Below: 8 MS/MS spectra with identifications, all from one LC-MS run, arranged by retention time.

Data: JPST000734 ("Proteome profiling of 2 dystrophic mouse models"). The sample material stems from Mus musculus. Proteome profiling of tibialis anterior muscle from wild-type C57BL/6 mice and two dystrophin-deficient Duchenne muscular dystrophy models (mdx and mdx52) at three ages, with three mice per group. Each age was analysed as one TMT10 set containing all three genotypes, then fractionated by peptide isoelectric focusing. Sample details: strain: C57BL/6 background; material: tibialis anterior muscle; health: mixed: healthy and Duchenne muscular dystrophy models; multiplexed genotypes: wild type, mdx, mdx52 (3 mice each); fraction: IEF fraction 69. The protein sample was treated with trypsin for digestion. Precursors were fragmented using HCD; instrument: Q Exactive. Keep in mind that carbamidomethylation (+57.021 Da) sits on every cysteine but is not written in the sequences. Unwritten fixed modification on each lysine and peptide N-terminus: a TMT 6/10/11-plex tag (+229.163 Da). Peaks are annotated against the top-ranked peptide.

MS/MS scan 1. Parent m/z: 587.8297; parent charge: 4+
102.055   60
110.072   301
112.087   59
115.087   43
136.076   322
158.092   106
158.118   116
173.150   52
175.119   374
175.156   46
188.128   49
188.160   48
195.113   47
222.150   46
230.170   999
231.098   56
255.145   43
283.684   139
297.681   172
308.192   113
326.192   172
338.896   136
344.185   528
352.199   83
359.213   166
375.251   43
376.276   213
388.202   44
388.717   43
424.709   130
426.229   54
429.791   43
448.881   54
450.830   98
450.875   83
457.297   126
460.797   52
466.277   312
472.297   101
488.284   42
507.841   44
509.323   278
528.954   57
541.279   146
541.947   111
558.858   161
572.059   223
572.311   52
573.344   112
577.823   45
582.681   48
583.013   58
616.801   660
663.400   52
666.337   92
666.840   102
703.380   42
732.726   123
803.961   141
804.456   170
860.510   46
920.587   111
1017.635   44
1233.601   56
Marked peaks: y1 +R = 175.119, y4 +PPP = 466.277, y6 +PK = 920.587, y6(2+) = 460.797, y7 +P = 1017.635, y7(2+) = 509.323, y8(2+) +V = 558.858, b2(2+) +GR = 222.150, b4(2+) +ED = 344.185, b9(2+) = 616.801, b10(2+) +V = 666.337, y1-17 = 158.092, y2-17 = 255.145, y3-17 = 352.199, E immonium = 102.055, R-17 immonium = 112.087, cleaved tag = 230.170, b10(2+) iso1 = 666.840
Best candidate: GREDSLTEDVPPKPPPR 0.90
Precursor error: -0.2 ppm | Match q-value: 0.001 | Protein's organism: Mus musculus | Neutral mass: 2347.290 Da | Residues the ladder does not order: G1-R2, E3-D4, S5-D9, P12-K13

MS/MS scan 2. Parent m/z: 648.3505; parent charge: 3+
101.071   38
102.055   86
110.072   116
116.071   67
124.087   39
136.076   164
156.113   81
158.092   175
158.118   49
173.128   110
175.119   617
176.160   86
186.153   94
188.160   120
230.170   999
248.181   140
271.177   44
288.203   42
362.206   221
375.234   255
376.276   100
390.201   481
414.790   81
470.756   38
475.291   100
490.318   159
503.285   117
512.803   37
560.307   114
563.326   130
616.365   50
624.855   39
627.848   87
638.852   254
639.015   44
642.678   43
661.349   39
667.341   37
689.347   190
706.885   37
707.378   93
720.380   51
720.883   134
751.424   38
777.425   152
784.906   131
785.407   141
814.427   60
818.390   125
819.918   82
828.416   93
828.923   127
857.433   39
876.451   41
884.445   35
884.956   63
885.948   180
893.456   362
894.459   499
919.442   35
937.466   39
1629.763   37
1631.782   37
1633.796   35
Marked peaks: y1 +R = 175.119, y2 +I = 288.203, y3 +S = 375.234, y5 +YE = 667.341, y6(2+) +K = 512.803, y7(2+) +T = 563.326, y8(2+) +E = 627.848, y10(2+) +GE = 720.883, y11(2+) +I = 777.425, b1 +C = 390.201, b2 +I = 503.285, b3 +G = 560.307, b4 +E = 689.347, b5 +E = 818.390, b6 +T = 919.442, b7(2+) +K = 638.852, b8(2+) +Y = 720.380, b9(2+) +E = 784.906, b10(2+) +S = 828.416, b11(2+) +I = 884.956, y1-17 = 158.092, y2-17 = 271.177, b11-17(2+) = 876.451, a1 = 362.206, a2 = 475.291, precursor-17(3+) = 642.678, int. ETKY = 751.424, E immonium = 102.055, Y immonium = 136.076, cleaved tag = 230.170, b9(2+) iso1 = 785.407, b10(2+) iso1 = 828.923
Best candidate: CIGEETKYESIR 0.99
Precursor error: +3.1 ppm | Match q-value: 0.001 | Protein's organism: Mus musculus | Neutral mass: 1942.030 Da | Residues the ladder does not order: none

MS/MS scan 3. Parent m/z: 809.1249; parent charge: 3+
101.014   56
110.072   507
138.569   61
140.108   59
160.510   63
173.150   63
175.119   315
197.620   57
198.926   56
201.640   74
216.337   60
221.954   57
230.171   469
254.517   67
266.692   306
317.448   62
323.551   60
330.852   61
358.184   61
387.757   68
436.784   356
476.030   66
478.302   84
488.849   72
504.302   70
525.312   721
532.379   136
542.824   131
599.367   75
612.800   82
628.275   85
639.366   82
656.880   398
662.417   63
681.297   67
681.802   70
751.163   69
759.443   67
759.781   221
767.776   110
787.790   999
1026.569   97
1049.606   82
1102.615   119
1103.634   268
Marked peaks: y1 +R = 175.119, y2 +K = 532.379, y2(2+) = 266.692, y4(2+) +IE = 387.757, y7 +TSS = 1049.606, y7(2+) = 525.312, y9(2+) +LD = 639.366, b4(2+) = 436.784, precursor-64(3+) = 787.790, cleaved tag = 230.171
Best candidate: GLKDM(+15.99)ELDTSSIEKR 0.90
Precursor error: +1.1 ppm | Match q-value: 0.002 | Protein's organism: Mus musculus | Neutral mass: 2424.353 Da | Residues the ladder does not order: G1-D4, M5-E6, L7-D8, T9-S11, I12-E13

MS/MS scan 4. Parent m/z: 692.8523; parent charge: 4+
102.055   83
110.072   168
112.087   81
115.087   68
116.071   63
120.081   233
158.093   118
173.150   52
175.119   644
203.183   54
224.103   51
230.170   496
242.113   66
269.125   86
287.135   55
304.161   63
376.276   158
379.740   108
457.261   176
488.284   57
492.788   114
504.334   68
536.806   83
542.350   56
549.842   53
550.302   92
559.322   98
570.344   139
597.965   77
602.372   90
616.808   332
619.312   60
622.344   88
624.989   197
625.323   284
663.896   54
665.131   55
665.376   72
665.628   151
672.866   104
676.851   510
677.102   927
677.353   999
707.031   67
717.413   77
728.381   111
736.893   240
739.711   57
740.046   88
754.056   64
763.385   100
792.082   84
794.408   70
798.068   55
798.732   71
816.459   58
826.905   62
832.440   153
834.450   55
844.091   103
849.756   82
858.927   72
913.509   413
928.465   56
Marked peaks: y1 +R = 175.119, y2 +E = 304.161, y4 +AL = 488.284, y5 +A = 559.322, y8 +GSL = 816.459, y9 +P = 913.509, y9(2+) = 457.261, y12(2+) +SSR = 622.344, y13(2+) +T = 672.866, y14(2+) +Q = 736.893, y15(2+) +D = 794.408, y16(2+) +E = 858.927, y17(3+) +R = 624.989, y22(3+) = 798.068, y1-17 = 158.093, y2-17 = 287.135, y14-17(2+) = 728.381, y17-17(2+) = 928.465, b4-64 = 570.344, b5-64 = 717.413, b6-64 = 832.440, precursor-64(4+) = 676.851, int. PGS-18 = 224.103, int. PGS = 242.113, E immonium = 102.055, R-17 immonium = 112.087, F immonium = 120.081, cleaved tag = 230.170, y17(3+) iso1 = 625.323, precursor-64(4+) iso1 = 677.102, precursor-64(4+) iso2 = 677.353
Best candidate: M(+15.99)GSIFDREDQTSSRPGSLAALER 0.99
Precursor error: +1.4 ppm | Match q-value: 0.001 | Protein's organism: Mus musculus | Neutral mass: 2767.380 Da | Residues the ladder does not order: G2-D6, S12-R14, G16-L18, A20-L21

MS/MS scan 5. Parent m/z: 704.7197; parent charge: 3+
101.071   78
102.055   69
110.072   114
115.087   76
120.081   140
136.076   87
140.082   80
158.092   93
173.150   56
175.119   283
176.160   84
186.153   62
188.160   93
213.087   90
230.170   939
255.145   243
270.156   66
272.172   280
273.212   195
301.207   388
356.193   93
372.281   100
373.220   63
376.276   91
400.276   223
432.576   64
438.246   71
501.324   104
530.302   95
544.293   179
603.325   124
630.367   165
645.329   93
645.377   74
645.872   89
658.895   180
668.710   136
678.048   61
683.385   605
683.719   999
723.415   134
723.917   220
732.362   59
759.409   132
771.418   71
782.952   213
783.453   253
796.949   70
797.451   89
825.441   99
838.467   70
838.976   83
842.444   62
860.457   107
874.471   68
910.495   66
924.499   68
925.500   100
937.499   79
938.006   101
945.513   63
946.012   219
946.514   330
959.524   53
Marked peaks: y1 +R = 175.119, y2 +P = 272.172, y3 +T = 373.220, b1 +A = 301.207, b2 +V = 400.276, b3 +T = 501.324, b4 +E = 630.367, b5 +E = 759.409, b6 +T = 860.457, b7 +V = 959.524, b8(2+) +K = 658.895, b9(2+) +E = 723.415, b10(2+) +F = 796.949, y1-17 = 158.092, y2-17 = 255.145, y3-17 = 356.193, y5-64 = 603.325, y6-64 = 732.362, b6-18 = 842.444, a1 = 273.212, a2 = 372.281, precursor-64(3+) = 683.385, E immonium = 102.055, F immonium = 120.081, cleaved tag = 230.170, precursor-64(3+) iso1 = 683.719, b9(2+) iso1 = 723.917, b10(2+) iso1 = 797.451
Best candidate: AVTEETVKEFM(+15.99)TPR 0.99
Precursor error: +1.6 ppm | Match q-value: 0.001 | Protein's organism: Mus musculus | Neutral mass: 2111.137 Da | Residues the ladder does not order: none

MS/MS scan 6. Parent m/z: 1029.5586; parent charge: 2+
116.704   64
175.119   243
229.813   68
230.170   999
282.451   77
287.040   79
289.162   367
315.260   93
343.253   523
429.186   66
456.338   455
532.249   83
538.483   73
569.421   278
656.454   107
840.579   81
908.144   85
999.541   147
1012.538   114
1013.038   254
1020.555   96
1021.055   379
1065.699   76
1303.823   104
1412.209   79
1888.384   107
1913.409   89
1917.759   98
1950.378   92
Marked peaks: y1 +R = 175.119, y2 +N = 289.162, y5 +GGE = 532.249, b1 +I = 343.253, b2 +L = 456.338, b3 +I = 569.421, b4 +S = 656.454, b6 +LA = 840.579, a1 = 315.260, precursor-18(2+) = 1020.555, precursor-17(2+) = 1021.055, cleaved tag = 230.170
Best candidate: ILISLATGNREEGGENR 0.99
Precursor error: -2.0 ppm | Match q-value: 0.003 | Neutral mass: 2057.103 Da | Residues the ladder does not order: L5-A6, T7-E12, G13-E15

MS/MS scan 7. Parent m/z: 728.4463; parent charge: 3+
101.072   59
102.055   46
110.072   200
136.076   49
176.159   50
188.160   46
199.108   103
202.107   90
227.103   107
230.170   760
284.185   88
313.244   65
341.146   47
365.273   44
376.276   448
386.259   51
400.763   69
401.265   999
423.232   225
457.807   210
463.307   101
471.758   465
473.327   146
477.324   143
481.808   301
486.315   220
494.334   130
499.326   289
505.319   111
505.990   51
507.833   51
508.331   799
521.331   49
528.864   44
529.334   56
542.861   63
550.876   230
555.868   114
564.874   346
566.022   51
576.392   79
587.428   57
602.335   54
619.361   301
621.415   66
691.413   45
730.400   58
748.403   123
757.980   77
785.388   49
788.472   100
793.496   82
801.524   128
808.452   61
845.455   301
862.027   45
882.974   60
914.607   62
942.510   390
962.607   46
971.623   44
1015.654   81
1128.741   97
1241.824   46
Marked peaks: y1 +K = 376.276, y2 +E = 505.319, y3 +N = 619.361, y4 +E = 748.403, y5 +P = 845.455, y5(2+) = 423.232, y6 +P = 942.510, y6(2+) = 471.758, b1 +K = 587.428, b3 +VD = 801.524, b3(2+) = 401.265, b4 +I = 914.607, b4(2+) = 457.807, b5 +T = 1015.654, b5(2+) = 508.331, b6 +L = 1128.741, b6(2+) = 564.874, b7 +L = 1241.824, b7(2+) = 621.415, y3-17 = 602.335, y4-18 = 730.400, b5-18(2+) = 499.326, b6-18(2+) = 555.868, int. PE-28 = 199.108, int. PE = 227.103, int. PEN = 341.146, E immonium = 102.055, cleaved tag = 230.170
Best candidate: KVDITLLPPENEK 0.99
Precursor error: -0.5 ppm | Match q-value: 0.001 | Protein's organism: Mus musculus | Neutral mass: 2182.317 Da | Residues the ladder does not order: V2-D3

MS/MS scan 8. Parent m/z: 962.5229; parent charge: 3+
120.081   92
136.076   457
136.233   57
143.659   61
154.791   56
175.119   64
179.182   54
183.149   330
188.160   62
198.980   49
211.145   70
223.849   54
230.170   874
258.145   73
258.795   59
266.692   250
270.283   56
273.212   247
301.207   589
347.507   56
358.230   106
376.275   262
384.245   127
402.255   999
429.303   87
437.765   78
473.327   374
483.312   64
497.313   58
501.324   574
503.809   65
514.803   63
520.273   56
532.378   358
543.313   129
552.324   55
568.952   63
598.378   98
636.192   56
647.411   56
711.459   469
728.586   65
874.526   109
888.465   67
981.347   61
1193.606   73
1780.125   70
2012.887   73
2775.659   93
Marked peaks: y1 +K = 376.275, y2 +R = 532.378, y2(2+) = 266.692, y3 +D = 647.411, b1 +A = 301.207, b2 +T = 402.255, b3 +V = 501.324, b4 +P = 598.378, b5 +I = 711.459, b6 +Y = 874.526, y5-17 = 888.465, b2-18 = 384.245, b3-18 = 483.312, a1 = 273.212, a3 = 473.327, int. PI-28 = 183.149, int. PI = 211.145, int. TGV = 258.145, Y immonium = 136.076, cleaved tag = 230.170
Best candidate: ATVPIYATGVLTCYIQEEDRK 0.90
Precursor error: +2.0 ppm | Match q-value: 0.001 | Protein's organism: Mus musculus | Neutral mass: 2884.547 Da | Residues the ladder does not order: A7-E18